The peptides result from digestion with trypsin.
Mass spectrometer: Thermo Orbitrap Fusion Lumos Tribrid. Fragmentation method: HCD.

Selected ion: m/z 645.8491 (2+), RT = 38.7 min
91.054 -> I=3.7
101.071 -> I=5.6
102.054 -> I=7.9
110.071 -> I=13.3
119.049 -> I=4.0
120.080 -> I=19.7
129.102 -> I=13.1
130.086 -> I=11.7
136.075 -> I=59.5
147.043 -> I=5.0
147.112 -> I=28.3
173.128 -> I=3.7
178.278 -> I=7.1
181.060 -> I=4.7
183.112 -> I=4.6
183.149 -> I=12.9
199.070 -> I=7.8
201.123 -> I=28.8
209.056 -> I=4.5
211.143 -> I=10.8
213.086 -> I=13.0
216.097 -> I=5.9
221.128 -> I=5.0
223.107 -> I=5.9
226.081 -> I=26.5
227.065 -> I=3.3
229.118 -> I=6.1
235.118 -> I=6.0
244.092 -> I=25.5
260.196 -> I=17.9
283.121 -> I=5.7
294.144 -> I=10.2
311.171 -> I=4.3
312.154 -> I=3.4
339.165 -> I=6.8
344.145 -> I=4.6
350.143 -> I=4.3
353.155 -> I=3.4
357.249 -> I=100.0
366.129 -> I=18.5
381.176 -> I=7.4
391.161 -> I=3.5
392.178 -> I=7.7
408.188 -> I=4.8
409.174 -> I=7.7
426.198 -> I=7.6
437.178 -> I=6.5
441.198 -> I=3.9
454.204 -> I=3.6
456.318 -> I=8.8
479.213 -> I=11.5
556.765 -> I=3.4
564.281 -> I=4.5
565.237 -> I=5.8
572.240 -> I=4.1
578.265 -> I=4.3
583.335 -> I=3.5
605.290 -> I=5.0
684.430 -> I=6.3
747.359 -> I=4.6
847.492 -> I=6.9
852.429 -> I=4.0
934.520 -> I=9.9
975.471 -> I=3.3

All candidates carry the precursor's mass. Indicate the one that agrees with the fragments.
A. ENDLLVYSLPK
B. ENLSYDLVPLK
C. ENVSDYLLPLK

Final answer: B, ENLSYDLVPLK. Number of matched b and y ions: 3 for A, 8 for B and 4 for C.

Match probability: 99%
Peak annotations:
| m/z | ion |
|---|---|
| 102.05 | a1 |
| 129.10 | y1-H2O |
| 130.09 | y1-NH3 |
| 136.08 | imm Y |
| 147.11 | y1 |
| 173.13 | LS-CO internal |
| 183.11 | LS-H2O internal |
| 183.15 | PL-CO internal |
| 201.12 | LS internal |
| 211.14 | PL internal |
| 216.10 | a2 |
| 226.08 | b2-H2O |
| 227.07 | b2-NH3 |
| 229.12 | DL internal |
| 244.09 | b2 |
| 260.20 | y2 |
| 339.17 | b3-H2O |
| 357.25 | y3 |
| 366.13 | SYD internal |
| 392.18 | YDL internal |
| 426.20 | b4-H2O |
| 456.32 | y4 |
| 479.21 | LSYD internal |
| 684.43 | y6 |
| 847.49 | y7 |
| 934.52 | y8 |